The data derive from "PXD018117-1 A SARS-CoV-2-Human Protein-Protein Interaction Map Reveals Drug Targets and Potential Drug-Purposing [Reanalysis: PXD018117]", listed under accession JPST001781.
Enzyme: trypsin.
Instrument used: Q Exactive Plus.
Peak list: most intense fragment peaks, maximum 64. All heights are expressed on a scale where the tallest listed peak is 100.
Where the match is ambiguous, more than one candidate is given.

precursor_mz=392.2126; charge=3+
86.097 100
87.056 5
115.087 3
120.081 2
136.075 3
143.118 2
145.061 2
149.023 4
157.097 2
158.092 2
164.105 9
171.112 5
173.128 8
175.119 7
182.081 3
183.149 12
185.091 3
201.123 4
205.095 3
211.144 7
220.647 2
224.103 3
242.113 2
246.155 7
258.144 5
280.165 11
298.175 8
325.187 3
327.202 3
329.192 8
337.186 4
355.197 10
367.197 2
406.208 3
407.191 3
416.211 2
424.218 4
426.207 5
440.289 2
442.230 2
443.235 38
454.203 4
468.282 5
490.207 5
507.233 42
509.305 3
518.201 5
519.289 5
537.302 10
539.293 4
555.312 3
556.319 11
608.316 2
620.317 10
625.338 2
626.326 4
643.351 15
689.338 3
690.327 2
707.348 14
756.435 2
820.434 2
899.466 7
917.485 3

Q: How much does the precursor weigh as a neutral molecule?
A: With 1.00728 as the proton mass, (m/z − 1.00728) × 3 = 1173.616 Da.

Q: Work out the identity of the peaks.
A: 86.10 -> immonium L/I, 87.06 -> immonium N, 143.12 -> a2, 145.06 -> int. GS, 157.10 -> int. SP-CO, 158.09 -> y1-NH3, 171.11 -> b2, 173.13 -> int. LS-CO, 175.12 -> y1, 183.15 -> int. PL-CO, 185.09 -> int. SP, 201.12 -> int. LS, 211.14 -> int. PL, 224.10 -> int. GSP-H2O, 242.11 -> int. GSP, 246.16 -> y2, 258.14 -> b3, 280.17 -> int. SPL-H2O, 298.18 -> int. SPL, 327.20 -> a4, 329.19 -> y3-CH4SO, 337.19 -> b4-H2O, 355.20 -> b4, 440.29 -> a5, 443.24 -> y4-CH4SO, 468.28 -> b5, 490.21 -> y4-NH3, 507.23 -> y4, 537.30 -> b6-H2O, 555.31 -> b6, 556.32 -> y5-CH4SO, 620.32 -> y5, 643.35 -> y6-CH4SO, 689.34 -> y6-H2O, 690.33 -> y6-NH3, 707.35 -> y6, 756.44 -> y7-CH4SO, 820.43 -> y7, 917.49 -> y8

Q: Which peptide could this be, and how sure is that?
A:
1. LGSPLSLNM(ox)AR - 99%

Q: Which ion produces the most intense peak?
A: The peak at m/z 86.097 is the ion immonium L/I, which here means the immonium ion of leucine or isoleucine.

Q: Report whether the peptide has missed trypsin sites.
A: None were missed.

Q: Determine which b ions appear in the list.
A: b2, b3, b4, b5 and b6.

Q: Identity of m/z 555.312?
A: m/z 555.312 corresponds to b6, i.e. the first 6 residues (LGSPLS), charge 1+.